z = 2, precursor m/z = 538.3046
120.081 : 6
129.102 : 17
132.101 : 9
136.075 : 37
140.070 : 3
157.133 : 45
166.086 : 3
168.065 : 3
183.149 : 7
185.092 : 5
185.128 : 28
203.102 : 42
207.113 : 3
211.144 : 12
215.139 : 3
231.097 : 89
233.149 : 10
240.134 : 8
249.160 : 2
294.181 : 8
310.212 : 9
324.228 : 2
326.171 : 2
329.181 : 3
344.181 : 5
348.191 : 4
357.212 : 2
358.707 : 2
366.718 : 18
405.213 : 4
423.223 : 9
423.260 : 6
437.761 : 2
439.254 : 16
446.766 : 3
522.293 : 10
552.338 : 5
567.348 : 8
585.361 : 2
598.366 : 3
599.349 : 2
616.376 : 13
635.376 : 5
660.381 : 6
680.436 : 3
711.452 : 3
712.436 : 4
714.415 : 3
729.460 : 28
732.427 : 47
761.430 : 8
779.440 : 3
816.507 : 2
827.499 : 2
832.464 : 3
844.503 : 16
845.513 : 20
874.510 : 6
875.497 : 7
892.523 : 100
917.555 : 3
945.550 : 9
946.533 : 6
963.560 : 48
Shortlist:
- TELPLVEKF | high
Calculated monoisotopic mass: 1074.5961 Da; Mass error: -1.4 ppm; Bond coverage: 7 of 8; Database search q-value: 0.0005; Protein match: AP-4 complex subunit epsilon-1 (AP4E1, Q9UPM8); Location: 859-867; Taxon: Homo sapiens
Identified fragments:
- 120.081: imm F
- 166.086: y1
- 183.149: int(LP-CO)
- 203.102: a2
- 211.144: int(LP)
- 231.097: b2
- 294.181: y2
- 310.212: int(PLV)
- 324.228: int(LPL)
- 326.171: b3-H2O
- 344.181: b3
- 357.212: int(VEK)
- 366.718: y6^2
- 405.213: y3-H2O
- 423.223: y3
- 423.260: y7^2
- 439.254: int(PLVE)
- 522.293: y4
- 567.348: int(PLVEK)
- 635.376: y5
- 714.415: y6-H2O
- 732.427: y6
- 827.499: y7-H2O
- 845.513: y7

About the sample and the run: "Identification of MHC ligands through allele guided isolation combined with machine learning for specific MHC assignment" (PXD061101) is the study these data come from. Sampled organism(s): Homo sapiens. Conditions of this sample: strain: LP-1; material: cell line MHC class I immunopeptides; extract: 35% acetonitrile C18 elution. The samples were not digested with a protease. The spectra come from Q Exactive, and fragmentation was by HCD.